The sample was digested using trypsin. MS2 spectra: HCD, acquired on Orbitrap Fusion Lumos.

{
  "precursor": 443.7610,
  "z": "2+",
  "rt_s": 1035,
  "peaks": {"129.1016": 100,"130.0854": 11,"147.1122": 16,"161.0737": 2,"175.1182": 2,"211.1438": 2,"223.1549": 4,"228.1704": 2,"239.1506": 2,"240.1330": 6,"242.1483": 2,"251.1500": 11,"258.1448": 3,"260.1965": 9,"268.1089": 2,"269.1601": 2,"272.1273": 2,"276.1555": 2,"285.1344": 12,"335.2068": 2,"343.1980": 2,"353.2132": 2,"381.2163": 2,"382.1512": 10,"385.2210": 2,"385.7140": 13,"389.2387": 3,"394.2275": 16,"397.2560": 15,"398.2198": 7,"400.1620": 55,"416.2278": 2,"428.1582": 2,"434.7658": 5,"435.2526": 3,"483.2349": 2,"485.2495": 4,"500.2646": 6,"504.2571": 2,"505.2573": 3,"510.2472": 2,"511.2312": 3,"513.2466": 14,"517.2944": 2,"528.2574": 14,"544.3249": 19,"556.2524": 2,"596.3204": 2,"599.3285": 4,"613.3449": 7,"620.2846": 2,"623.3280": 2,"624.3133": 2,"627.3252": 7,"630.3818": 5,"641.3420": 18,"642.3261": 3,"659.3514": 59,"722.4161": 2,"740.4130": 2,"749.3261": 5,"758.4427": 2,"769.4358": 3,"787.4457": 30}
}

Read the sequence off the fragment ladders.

The precursor is at m/z 443.7610, its charge is 2+, and its neutral mass is 885.507 Da.

Take water plus a proton (19.018) as the start and read the y series from the C-terminus:
y1 147.1122: +128.0944 = K
y2 260.1965: +113.0843 = L/I
y3 397.2560: +137.0595 = H
y4 544.3249: +147.0689 = F
y5 659.3514: +115.0265 = D
y6 787.4457: +128.0943 = K
Spacing between the final y ion and MH+: 99.07 = V

In the b series, reading runs from the N-terminus and begins at a proton (1.007):
b2 228.1704: +227.1631 = a gap consistent with K + V
b3 343.1980: +115.0276 = D
b5 627.3252: +284.1272 = a gap consistent with F + H
b6 740.4130: +113.0878 = L/I
The gap from the last b ion to the whole peptide (MH+, less water) is 128.09, which corresponds to K

This spectrum was matched to VKDFHLK, which has a computed mass of 885.507 Da. The masses do not tell L from I, so that choice is not read from the ladders.

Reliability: confident, 99%
Marked peaks: {"y1-H2O": 129.1016, "y1-NH3": 130.0854, "y1": 147.1122, "b2-NH3": 211.1438, "int. HL-CO": 223.1549, "b2": 228.1704, "int. HL": 251.1500, "y2": 260.1965, "int. FH": 285.1344, "b3": 343.1980, "y6-H2O^2+": 385.2210, "y6-NH3^2+": 385.7140, "y6^2+": 394.2275, "y3": 397.2560, "int. FHL": 398.2198, "int. DFH": 400.1620, "precursor-NH3^2+": 435.2526, "int. DFHL": 513.2466, "int. KDFH": 528.2574, "y4": 544.3249, "a5": 599.3285, "b5": 627.3252, "y5-H2O": 641.3420, "y5-NH3": 642.3261, "y5": 659.3514, "b6": 740.4130, "y6-H2O": 769.4358, "y6": 787.4457}